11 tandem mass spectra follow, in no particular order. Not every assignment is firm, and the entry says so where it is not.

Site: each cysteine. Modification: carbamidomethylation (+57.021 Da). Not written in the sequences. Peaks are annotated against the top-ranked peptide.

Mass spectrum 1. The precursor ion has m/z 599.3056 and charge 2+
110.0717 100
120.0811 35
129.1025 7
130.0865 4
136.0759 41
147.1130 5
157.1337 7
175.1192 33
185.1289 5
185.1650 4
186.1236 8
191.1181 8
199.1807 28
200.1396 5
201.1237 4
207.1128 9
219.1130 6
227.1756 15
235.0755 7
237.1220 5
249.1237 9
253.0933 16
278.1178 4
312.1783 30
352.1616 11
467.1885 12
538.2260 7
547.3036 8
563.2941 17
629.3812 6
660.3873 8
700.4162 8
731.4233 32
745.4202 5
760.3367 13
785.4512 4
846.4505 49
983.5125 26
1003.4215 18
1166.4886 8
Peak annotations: [(110.0717, "H immonium"), (157.1337, "internal AL-CO"), (175.1192, "y1"), (185.1289, "internal AL"), (253.0933, "internal HD"), (352.1616, "b3"), (467.1885, "b4"), (538.2260, "b5"), (547.3036, "y4"), (660.3873, "y5"), (731.4233, "y6"), (846.4505, "y7"), (983.5125, "y8")]
Interpretation: [Formyl]-SVHDALCIVR
Estimated confidence: probable
Intensity explained: 50%
Stretches of unproven order: S1-V2, C7-V9

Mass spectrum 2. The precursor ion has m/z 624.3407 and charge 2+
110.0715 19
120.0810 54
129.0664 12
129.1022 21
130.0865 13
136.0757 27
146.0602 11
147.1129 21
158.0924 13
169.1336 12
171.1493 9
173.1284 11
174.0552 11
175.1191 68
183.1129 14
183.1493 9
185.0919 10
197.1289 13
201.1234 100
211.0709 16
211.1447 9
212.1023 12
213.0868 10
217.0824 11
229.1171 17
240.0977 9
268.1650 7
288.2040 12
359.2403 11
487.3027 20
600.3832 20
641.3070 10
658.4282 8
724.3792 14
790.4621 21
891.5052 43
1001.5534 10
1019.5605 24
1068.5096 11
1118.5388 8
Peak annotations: [(158.0924, "y1-NH3"), (175.1191, "y1"), (201.1234, "a2"), (229.1171, "b2"), (288.2040, "y2"), (359.2403, "y3"), (487.3027, "y4"), (600.3832, "y5"), (790.4621, "y6"), (891.5052, "y7"), (1001.5534, "y8-H2O"), (1019.5605, "y8")]
Interpretation: DIQTW[Trp->Kynurenin]IQAIR
Estimated confidence: probable
Intensity explained: 48%
Stretches of unproven order: D1-I2

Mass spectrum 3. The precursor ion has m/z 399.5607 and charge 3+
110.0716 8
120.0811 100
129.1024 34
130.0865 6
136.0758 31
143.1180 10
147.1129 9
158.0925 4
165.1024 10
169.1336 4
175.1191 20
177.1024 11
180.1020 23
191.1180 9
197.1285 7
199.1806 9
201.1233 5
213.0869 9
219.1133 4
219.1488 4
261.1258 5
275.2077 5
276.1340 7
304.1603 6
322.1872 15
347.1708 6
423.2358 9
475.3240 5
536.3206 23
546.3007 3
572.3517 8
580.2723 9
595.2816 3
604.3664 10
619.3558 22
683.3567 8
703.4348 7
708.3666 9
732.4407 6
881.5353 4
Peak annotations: [(120.0811, "F immonium"), (129.1024, "y1-H2O"), (130.0865, "y1-NH3"), (147.1129, "y1"), (275.2077, "y2"), (276.1340, "b2"), (347.1708, "b3"), (475.3240, "y4"), (604.3664, "y5"), (703.4348, "y6")]
Interpretation: FQAFVESLKK
Estimated confidence: confident
Intensity explained: 39%
Stretches of unproven order: F1-Q2, S7-L8

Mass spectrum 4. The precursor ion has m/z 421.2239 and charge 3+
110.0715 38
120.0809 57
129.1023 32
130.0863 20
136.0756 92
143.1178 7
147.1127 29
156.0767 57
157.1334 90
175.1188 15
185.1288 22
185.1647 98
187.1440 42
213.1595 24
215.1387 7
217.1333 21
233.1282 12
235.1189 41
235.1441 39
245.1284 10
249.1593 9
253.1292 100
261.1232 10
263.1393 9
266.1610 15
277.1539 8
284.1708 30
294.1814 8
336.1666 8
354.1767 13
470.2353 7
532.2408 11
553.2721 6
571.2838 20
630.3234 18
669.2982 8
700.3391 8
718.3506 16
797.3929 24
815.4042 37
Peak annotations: [(110.0715, "H immonium"), (120.0809, "F immonium"), (129.1023, "y1-H2O"), (130.0863, "y1-NH3"), (136.0756, "Y immonium"), (147.1127, "y1"), (157.1334, "a2"), (185.1288, "b2"), (185.1647, "internal IV-CO"), (213.1595, "internal IV"), (217.1333, "internal PF-CO"), (233.1282, "internal YP-CO"), (235.1441, "internal VY-CO"), (245.1284, "internal PF"), (261.1232, "internal YP"), (263.1393, "internal VY"), (266.1610, "y2-H2O"), (284.1708, "y2"), (470.2353, "y4"), (532.2408, "internal PFTAD"), (553.2721, "y5-H2O"), (571.2838, "y5"), (669.2982, "internal PFTADH"), (700.3391, "y6-H2O"), (718.3506, "y6"), (797.3929, "y7-H2O"), (815.4042, "y7")]
Interpretation: AIVYPFTADHK
Estimated confidence: confident
Intensity explained: 70%
Stretches of unproven order: A1-I2, V3-Y4, A8-D9

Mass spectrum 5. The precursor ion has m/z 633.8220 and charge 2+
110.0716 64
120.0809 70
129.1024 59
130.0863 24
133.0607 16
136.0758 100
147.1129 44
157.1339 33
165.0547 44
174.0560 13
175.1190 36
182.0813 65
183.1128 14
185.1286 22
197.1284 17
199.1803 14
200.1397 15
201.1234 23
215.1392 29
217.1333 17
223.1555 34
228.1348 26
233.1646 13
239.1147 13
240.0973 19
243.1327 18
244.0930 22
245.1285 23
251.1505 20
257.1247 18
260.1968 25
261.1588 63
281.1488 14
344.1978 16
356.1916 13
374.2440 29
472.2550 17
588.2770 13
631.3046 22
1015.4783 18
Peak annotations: [(120.0809, "F immonium"), (136.0758, "Y immonium"), (157.1339, "a2"), (182.0813, "y1"), (185.1286, "b2"), (281.1488, "y2"), (344.1978, "internal PFV"), (356.1916, "internal VQQ"), (472.2550, "internal PFVQ"), (631.3046, "b6")]
Interpretation: LADSPFVQQVY
Estimated confidence: likely

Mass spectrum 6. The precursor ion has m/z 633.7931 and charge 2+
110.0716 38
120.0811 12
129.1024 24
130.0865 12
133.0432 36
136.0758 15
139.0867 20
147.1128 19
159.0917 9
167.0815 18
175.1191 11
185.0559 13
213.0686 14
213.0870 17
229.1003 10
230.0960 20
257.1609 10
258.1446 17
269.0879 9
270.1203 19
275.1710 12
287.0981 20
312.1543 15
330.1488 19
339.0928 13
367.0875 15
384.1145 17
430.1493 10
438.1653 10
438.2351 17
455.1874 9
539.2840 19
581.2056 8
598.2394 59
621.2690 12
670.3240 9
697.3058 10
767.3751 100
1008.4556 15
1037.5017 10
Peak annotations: [(129.1024, "y1-H2O"), (130.0865, "y1-NH3"), (136.0758, "Y immonium"), (147.1128, "y1"), (257.1609, "y2-H2O"), (258.1446, "y2-NH3"), (269.0879, "b3-H2O"), (275.1710, "y2"), (287.0981, "b3"), (330.1488, "internal PMT"), (384.1145, "b4-NH3"), (438.2351, "y3"), (539.2840, "y4"), (621.2690, "internal PMTYQ"), (670.3240, "y5"), (767.3751, "y6"), (1037.5017, "y9")]
Interpretation: NN[Deamidated]GNVPMTYQK
Estimated confidence: probable
Other candidates: N[Deamidated]NGNVPMTYQK (unlikely)
These differ only in where the modification sits.
Intensity explained: 46%
Stretches of unproven order: N1-N2, N4-V5

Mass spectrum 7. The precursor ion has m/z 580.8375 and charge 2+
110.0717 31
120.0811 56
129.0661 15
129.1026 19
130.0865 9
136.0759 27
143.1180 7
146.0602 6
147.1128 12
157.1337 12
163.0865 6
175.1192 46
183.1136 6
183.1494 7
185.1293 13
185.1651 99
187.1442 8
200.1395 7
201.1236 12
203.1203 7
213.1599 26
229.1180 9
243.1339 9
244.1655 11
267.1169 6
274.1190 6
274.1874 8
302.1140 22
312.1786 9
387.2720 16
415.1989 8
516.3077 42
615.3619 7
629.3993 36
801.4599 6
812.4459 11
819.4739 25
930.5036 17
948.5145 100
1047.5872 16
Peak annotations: [(175.1192, "y1"), (185.1651, "a2"), (201.1236, "internal VE-CO"), (213.1599, "b2"), (229.1180, "internal VE"), (243.1339, "internal IE"), (274.1874, "y2"), (387.2720, "y3"), (629.3993, "y5"), (801.4599, "y6-H2O"), (819.4739, "y6"), (930.5036, "y7-H2O"), (948.5145, "y7"), (1047.5872, "y8")]
Interpretation: LVEW[Trp->Kynurenin]IELVR
Estimated confidence: possible
Other candidates: IVEW[Trp->Kynurenin]IELVR (possible)
The I/L forms fit the peaks equally well.

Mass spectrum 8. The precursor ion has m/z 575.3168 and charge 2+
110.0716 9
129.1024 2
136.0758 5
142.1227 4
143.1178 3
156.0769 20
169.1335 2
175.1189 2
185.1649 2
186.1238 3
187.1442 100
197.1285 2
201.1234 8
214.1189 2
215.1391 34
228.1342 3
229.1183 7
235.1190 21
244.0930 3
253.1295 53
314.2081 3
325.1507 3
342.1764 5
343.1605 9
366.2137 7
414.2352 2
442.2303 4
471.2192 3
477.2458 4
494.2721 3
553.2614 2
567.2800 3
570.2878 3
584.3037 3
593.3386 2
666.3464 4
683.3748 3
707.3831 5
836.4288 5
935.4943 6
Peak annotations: [(110.0716, "H immonium"), (156.0769, "y1"), (186.1238, "internal NV-CO"), (187.1442, "a2"), (197.1285, "b2-H2O"), (201.1234, "internal VE-CO"), (214.1189, "internal NV"), (215.1391, "b2"), (228.1342, "internal VQ"), (229.1183, "internal VE"), (235.1190, "y2-H2O"), (244.0930, "internal EN"), (253.1295, "y2"), (314.2081, "b3"), (325.1507, "internal VEN-H2O"), (342.1764, "internal NVQ"), (343.1605, "internal VEN"), (366.2137, "y3"), (442.2303, "internal VENV"), (471.2192, "internal ENVQ"), (477.2458, "y4-NH3"), (494.2721, "y4"), (593.3386, "y5"), (707.3831, "y6"), (836.4288, "y7"), (935.4943, "y8")]
Interpretation: TIVENVQLPH
Estimated confidence: confident
Intensity explained: 89%
Stretches of unproven order: T1-I2

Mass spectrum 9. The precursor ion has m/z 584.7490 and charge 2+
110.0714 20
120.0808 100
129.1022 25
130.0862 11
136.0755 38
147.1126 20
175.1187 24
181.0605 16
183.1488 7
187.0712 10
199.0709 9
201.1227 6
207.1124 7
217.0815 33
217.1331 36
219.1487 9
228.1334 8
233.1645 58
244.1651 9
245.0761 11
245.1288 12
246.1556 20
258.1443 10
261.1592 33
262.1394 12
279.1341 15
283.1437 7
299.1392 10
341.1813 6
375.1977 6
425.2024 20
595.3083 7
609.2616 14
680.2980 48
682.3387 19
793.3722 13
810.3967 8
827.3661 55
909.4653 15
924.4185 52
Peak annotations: [(136.0755, "Y immonium"), (175.1187, "y1"), (217.0815, "a2"), (245.0761, "b2"), (246.1556, "y2"), (375.1977, "y3"), (827.3661, "y6"), (924.4185, "y7")]
Interpretation: DEPYAW[Dioxidation]EAR
Estimated confidence: probable
Intensity explained: 28%
Stretches of unproven order: D1-E2, Y4-W6

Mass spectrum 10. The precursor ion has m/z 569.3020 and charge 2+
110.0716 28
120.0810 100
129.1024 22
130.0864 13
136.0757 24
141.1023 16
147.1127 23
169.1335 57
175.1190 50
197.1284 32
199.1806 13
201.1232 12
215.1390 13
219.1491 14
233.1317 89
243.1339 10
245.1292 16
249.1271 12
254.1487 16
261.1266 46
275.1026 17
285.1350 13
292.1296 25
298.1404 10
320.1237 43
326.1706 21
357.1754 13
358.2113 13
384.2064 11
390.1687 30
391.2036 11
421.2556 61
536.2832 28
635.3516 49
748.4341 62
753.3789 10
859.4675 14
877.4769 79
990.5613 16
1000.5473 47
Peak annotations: [(120.0810, "F immonium"), (175.1190, "y1"), (197.1284, "b2-CH4SO"), (215.1390, "internal LE-CO"), (233.1317, "a2"), (243.1339, "internal LE"), (261.1266, "b2"), (326.1706, "b3-CH4SO"), (390.1687, "b3"), (421.2556, "y3"), (536.2832, "y4"), (635.3516, "y5"), (748.4341, "y6"), (859.4675, "y7-H2O"), (877.4769, "y7"), (990.5613, "y8")]
Interpretation: M[Oxidation]LEIVDFVR
Estimated confidence: confident
Intensity explained: 59%
Stretches of unproven order: F7-V8

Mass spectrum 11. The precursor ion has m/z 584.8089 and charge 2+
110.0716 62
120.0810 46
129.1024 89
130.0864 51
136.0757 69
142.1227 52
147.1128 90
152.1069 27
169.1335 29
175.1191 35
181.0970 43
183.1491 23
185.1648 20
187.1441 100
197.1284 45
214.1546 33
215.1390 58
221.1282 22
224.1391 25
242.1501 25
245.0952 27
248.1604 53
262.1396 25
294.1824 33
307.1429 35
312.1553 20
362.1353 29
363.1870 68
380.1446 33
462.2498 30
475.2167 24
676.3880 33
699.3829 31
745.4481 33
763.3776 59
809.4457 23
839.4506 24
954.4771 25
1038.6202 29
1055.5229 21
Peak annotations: [(129.1024, "y1-H2O"), (130.0864, "y1-NH3"), (136.0757, "Y immonium"), (147.1128, "y1"), (187.1441, "a2"), (197.1284, "b2-H2O"), (215.1390, "b2"), (262.1396, "y2"), (312.1553, "b3-H2O"), (362.1353, "internal TDY-H2O"), (363.1870, "y3"), (380.1446, "internal TDY"), (475.2167, "b4-H2O"), (676.3880, "y6"), (839.4506, "y7"), (954.4771, "y8"), (1055.5229, "y9")]
Interpretation: LTDYTLVTDK
Estimated confidence: confident
Intensity explained: 50%
Stretches of unproven order: T5-V7

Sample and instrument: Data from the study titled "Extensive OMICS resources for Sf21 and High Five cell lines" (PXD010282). The study's record names Spodoptera frugiperda and Trichoplusia ni. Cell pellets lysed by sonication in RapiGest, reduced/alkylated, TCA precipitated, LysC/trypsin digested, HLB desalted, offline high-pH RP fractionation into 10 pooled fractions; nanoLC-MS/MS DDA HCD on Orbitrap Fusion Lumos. Cleavage enzyme: trypsin. Note that fragments of known charge are reported as if singly charged.